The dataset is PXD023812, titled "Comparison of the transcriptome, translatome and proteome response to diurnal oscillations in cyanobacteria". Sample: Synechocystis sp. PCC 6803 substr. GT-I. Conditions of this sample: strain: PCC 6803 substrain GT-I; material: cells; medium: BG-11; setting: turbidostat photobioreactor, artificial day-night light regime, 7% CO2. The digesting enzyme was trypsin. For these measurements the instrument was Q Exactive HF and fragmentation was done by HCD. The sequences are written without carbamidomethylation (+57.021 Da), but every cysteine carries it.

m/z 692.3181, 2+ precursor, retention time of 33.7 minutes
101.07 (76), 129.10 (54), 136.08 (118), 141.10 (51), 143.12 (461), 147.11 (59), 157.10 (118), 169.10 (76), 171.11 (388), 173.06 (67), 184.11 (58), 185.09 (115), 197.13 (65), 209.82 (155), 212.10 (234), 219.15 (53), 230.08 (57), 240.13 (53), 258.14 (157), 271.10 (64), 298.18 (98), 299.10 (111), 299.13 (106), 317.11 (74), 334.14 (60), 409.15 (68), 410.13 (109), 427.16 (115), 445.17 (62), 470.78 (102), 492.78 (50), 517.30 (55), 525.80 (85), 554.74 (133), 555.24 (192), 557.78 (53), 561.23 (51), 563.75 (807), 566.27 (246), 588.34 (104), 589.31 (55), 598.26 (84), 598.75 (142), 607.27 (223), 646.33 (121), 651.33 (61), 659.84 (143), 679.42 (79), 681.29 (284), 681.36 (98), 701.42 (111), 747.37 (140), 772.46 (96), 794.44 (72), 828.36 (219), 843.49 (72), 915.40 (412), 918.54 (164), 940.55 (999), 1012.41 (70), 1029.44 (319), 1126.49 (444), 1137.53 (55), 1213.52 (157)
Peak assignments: 566.27 (y5) | 681.29 (y6 +D) | 828.36 (y7 +F) | 915.40 (y8 +S) | 1029.44 (y9 +N) | 1126.49 (y10 +P) | 563.75 (y10++) | 1213.52 (y11 +S) | 607.27 (y11++) | 171.11 (b2 +GI) | 258.14 (b3 +S) | 1012.41 (y9-NH3) | 554.74 (y10-H2O++) | 555.24 (y10-NH3++) | 598.26 (y11-H2O++) | 598.75 (y11-NH3++) | 240.13 (b3-H2O) | 143.12 (a2) | 157.10 (int SP-CO) | 173.06 (int DG) | 184.11 (int PN-CO) | 185.09 (int SP) | 212.10 (int PN) | 298.18 (int ISP) | 299.13 (int SPN) | 561.23 (int PNSFD) | 136.08 (Y immonium)
ID: GISPNSFDGRGNY
Assignment confidence: 99%
Other candidates: -
Error: +0.1 ppm
Explained intensity: 59%
Bond coverage: 7 of 12
Protein's organism: Synechocystis sp.
Measured neutral mass: 1382.622 Da
Cleavage: one end was not made by the enzyme
Residues whose order the peaks leave open: G1-I2, G9-Y13